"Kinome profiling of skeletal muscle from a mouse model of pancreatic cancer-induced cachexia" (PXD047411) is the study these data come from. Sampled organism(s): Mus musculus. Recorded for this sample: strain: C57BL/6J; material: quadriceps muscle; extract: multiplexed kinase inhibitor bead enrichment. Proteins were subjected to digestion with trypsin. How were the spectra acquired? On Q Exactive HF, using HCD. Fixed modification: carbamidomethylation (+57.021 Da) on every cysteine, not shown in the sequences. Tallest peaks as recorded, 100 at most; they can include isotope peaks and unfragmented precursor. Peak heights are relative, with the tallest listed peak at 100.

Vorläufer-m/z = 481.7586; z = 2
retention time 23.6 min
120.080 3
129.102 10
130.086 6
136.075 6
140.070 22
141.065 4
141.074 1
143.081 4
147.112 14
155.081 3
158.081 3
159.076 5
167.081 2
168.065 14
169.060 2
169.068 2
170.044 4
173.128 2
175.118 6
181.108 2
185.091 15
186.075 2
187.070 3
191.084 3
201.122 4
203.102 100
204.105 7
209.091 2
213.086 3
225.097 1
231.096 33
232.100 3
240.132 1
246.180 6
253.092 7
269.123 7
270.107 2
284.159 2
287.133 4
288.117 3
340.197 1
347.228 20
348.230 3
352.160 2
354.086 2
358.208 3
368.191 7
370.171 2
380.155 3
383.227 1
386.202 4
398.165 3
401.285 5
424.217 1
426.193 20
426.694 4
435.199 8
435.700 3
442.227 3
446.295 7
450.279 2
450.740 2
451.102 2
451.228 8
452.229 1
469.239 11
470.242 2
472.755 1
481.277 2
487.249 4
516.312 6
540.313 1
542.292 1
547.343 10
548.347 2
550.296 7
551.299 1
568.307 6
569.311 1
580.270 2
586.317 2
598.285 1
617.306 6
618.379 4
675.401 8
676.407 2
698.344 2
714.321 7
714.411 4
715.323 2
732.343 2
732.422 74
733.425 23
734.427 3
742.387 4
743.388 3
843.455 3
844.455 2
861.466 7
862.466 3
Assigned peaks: 147.112 y1 +K, 246.180 y2 +V, 347.228 y3 +T, 446.295 y4 +V, 547.343 y5 +T, 618.379 y6 +A, 675.401 y7 +G, 732.422 y8 +G, 861.466 y9 +E, 231.096 b2 +TE, 288.117 b3 +G, 129.102 y1-H2O, 130.086 y1-NH3, 714.411 y8-H2O, 843.455 y9-H2O, 213.086 b2-H2O, 270.107 b3-H2O, 398.165 b5-H2O, 598.285 b7-H2O, 203.102 a2, 472.755 parent-H2O^2+, 159.076 int EG-CO, 169.060 int EG-H2O, 173.128 int TV-CO, 187.070 int EG, 201.122 int TV, 287.133 int GGAT, 204.105 a2 M+1, 232.100 b2 M+1, 348.230 y3 M+1, 548.347 y5 M+1, 676.407 y7 M+1, 733.425 y8 M+1, 734.427 y8 M+2, 844.455 y9-H2O M+1, 862.466 y9 M+1
Leading candidate: TEGGATVTVK, 99%
Molecular formula: C40H71N11O16; Explained intensity: 59%; Bonds covered: 9 of 9; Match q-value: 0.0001; Source protein: Myosin-4 (Myh4, Q5SX39); Residues: 64-73; Taxon: Mus musculus